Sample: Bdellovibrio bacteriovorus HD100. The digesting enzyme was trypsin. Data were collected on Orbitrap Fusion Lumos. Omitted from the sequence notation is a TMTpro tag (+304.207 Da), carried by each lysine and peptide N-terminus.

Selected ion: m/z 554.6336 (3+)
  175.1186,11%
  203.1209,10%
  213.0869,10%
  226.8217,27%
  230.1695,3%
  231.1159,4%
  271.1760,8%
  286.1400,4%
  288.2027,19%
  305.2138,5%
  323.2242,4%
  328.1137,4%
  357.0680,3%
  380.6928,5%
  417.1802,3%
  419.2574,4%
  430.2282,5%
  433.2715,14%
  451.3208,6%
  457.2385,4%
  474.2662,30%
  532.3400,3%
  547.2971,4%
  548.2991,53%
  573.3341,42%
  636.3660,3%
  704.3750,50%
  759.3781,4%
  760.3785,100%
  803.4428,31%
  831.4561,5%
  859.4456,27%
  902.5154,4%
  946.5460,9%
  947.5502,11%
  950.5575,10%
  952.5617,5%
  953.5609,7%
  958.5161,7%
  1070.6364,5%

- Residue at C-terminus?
  The residue is arginine (R).

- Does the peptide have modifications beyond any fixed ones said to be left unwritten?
  No, none.

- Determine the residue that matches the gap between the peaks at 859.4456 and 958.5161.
  Taking the difference yields 99.0705, in agreement with valine (V), residue mass 99.0684.

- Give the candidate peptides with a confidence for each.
  1. QDPDVVMVGEIR, very strong

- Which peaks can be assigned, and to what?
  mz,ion
175.1186,y1
203.1209,int VM-CO
213.0869,int DP
231.1159,int VM
271.1760,y2-NH3
286.1400,int VGE
288.2027,y2
305.2138,cleaved tag
328.1137,int DPD
417.1802,int MVGE
433.2715,b1
457.2385,y4-NH3
474.2662,y4
548.2991,b2
573.3341,y5
704.3750,y6
760.3785,b4
803.4428,y7
831.4561,a5
859.4456,b5
902.5154,y8
958.5161,b6